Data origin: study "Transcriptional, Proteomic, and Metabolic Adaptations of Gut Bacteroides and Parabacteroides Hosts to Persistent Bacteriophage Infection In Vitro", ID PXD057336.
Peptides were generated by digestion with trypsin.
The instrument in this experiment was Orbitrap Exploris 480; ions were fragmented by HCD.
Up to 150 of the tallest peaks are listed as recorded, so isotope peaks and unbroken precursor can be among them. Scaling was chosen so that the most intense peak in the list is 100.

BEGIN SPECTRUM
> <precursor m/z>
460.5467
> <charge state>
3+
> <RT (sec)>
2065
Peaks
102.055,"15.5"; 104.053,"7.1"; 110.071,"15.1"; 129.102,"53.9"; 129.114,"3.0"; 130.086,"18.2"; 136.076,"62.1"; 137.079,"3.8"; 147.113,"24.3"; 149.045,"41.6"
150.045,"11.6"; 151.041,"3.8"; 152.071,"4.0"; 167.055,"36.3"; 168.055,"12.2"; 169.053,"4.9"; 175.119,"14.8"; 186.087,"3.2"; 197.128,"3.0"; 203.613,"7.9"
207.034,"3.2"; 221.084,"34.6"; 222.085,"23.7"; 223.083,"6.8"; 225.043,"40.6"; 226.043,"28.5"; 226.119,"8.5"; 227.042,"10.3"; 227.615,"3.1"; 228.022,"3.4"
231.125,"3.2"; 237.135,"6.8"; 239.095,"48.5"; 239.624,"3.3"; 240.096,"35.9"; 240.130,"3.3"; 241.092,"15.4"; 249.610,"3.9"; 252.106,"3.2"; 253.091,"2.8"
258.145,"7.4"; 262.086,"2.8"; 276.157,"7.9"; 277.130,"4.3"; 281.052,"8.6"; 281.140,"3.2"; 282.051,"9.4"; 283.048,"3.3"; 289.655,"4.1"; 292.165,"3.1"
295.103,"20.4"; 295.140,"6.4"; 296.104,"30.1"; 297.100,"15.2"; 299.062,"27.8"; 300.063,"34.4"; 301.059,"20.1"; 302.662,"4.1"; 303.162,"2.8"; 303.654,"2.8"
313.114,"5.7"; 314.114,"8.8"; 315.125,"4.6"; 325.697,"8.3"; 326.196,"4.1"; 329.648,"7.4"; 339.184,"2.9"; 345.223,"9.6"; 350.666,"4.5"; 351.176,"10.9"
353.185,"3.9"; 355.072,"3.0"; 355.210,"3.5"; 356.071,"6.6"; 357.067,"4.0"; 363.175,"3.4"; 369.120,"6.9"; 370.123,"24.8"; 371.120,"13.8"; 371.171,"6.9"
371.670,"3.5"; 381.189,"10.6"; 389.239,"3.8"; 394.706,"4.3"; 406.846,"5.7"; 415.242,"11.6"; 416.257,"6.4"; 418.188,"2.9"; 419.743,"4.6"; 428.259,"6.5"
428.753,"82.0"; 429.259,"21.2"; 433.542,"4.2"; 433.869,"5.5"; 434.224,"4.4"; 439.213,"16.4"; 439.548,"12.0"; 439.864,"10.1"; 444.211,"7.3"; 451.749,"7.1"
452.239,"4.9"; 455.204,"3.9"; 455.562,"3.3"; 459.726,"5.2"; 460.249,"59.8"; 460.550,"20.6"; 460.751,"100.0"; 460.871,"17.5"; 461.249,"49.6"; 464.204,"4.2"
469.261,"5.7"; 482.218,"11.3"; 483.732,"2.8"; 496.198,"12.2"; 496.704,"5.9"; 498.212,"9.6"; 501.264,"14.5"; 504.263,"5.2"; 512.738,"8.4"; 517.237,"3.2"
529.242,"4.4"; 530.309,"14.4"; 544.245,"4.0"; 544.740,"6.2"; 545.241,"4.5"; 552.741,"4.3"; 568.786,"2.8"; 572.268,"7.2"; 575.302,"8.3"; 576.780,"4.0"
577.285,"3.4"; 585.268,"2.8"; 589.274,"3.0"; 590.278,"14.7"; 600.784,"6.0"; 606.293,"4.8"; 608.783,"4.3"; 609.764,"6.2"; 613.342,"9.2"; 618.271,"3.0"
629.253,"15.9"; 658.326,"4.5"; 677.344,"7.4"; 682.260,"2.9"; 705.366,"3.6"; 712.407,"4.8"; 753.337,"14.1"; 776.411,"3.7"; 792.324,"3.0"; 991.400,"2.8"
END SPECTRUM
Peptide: YKHNDM[Oxidation]ADLEK, 0.99
Modifications: oxidation on M6; Monoisotopic mass: 1378.6187 Da; Error: -0.3 ppm; Bonds covered: 8 of 10; Order taken from the database: H3-D5
Peak annotations: immonium E at 102.055, immonium M at 104.053, immonium H at 110.071, y1-H2O+ at 129.102, y1-NH3+ at 130.086, immonium Y at 136.076, immonium Y M+1 at 137.079, y1+ at 147.113, y2-H2O+ at 258.145, y2+ at 276.157, b2+ at 292.165, b5++ at 329.648, y3+ at 389.239, p-CH4SO+++ at 439.213, p-CH4SO+++ M+1 at 439.548, b8++ at 496.198, b8++ M+1 at 496.704, y4+ at 504.263, y9-CH4SO++ at 512.738, y9++ at 544.740, y9++ M+1 at 545.241, b9++ at 552.741, y5+ at 575.302, y10-CH4SO++ at 576.780, y10-CH4SO++ M+1 at 577.285, y10++ at 608.783, b8+ at 991.400
Apparently also in the isolation window: KDHPQVM[Oxidation]NAAVR, 3+, precursor 461.24. Ions: y1+ at 175.119, y3+ at 345.223, b3+ at 381.189, y4+ at 416.257, b5+ at 606.293, b6+ at 705.366, y7+ at 776.411